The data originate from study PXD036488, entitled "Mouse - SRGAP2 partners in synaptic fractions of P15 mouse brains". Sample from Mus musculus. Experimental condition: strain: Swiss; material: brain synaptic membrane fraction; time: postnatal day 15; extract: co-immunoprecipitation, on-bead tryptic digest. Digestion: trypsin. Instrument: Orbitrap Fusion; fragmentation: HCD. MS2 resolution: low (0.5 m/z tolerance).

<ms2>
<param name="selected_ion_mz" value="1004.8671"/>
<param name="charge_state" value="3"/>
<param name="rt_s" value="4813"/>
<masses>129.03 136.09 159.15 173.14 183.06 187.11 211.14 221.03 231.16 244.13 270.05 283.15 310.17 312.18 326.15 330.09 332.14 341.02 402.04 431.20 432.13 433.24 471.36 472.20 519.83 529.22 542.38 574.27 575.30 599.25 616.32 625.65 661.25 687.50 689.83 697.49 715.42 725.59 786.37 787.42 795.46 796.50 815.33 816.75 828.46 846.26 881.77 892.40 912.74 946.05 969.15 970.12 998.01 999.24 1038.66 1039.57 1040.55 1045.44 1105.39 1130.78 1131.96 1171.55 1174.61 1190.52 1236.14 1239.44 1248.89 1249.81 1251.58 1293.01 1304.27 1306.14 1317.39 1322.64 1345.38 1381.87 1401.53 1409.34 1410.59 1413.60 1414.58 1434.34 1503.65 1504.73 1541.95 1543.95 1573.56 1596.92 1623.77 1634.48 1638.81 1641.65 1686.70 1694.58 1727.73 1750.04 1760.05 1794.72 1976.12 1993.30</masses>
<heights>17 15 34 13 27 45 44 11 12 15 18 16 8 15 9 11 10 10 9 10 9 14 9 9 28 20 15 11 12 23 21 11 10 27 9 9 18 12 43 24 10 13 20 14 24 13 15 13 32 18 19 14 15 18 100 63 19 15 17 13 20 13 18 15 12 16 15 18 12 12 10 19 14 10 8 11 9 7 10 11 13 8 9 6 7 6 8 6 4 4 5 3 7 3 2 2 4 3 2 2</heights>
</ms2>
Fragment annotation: y2 +PK at 244.13; y3^2 +T at 173.14; y5 +PS at 529.22; y6 +S at 616.32; y7 +V at 715.42; y8 +I at 828.46; y9^2 +I at 471.36; y10 +P at 1038.66; y10^2 at 519.83; y15 at 1541.95; y18^2 +PGK at 912.74; y19^2 +L at 969.15; y25^2 at 1306.14; y27^2 +SE at 1413.60; b2 +SV at 187.11; b16^2 at 846.26; b17^2 +A at 881.77; y7-H2O at 697.49; b8-NH3 at 815.33; b11-H2O at 1171.55; a2 at 159.15; prec-H2O^3 at 999.24; Imm-Y at 136.09; y10 M+1 at 1039.57
Best hit: SVSEINSDDELPGKGYALVPIIVSPSTPK
Confidence: very strong
Molecular formula: C134H218N32O46
Monoisotopic mass: 3011.5703 Da
Intensity explained: 39%
Backbone bonds with an ion: 15 of 28
Taxon: Mus musculus
Stretches of unproven order: S1-V2, S3-E4, I5-E10, P12-K14, G15-Y16, L18-V19, P25-S26, P28-K29